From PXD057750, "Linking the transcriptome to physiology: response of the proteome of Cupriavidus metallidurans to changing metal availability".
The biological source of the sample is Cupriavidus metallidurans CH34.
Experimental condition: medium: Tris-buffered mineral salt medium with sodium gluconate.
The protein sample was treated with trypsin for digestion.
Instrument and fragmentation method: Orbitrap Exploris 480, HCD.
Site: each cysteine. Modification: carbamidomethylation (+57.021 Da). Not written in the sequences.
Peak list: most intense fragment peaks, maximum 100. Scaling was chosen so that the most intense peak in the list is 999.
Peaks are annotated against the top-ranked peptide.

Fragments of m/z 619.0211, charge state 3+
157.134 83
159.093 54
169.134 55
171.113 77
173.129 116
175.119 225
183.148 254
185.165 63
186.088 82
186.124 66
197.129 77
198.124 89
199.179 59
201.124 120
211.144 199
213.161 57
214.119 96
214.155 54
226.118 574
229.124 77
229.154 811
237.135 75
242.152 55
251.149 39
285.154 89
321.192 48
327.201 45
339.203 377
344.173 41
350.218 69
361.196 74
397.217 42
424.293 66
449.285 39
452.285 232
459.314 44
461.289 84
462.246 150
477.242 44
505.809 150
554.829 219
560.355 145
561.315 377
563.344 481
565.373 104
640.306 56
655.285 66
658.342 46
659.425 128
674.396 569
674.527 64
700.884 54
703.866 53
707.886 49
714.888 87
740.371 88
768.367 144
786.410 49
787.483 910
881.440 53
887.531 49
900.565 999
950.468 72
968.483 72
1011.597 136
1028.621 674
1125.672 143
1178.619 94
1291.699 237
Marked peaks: a2 = 183.148; b2 = 211.144; y2 = 229.154; b4 = 477.242; b5 = 640.306; b13²⁺ = 714.888; a7 = 740.371; b7 = 768.367; b8 = 881.440; b9-H2O = 950.468; b9 = 968.483; b11 = 1178.619; b12 = 1291.699
Candidate: LPEHYGALSPILHVVPL
ID confidence: 99%
Elemental formula: C89H139N21O22 | Calculated monoisotopic mass: 1854.0404 Da | Precursor error: +0.6 ppm | Intensity explained: 20% | Backbone bonds with an ion: 10 of 16 | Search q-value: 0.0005 | Protein match: Glutamine--fructose-6-phosphate aminotransferase [isomerizing] (glmS, Q1LS03) | Observed mass: 1854.041 Da | Peptide ends: one end was not made by the enzyme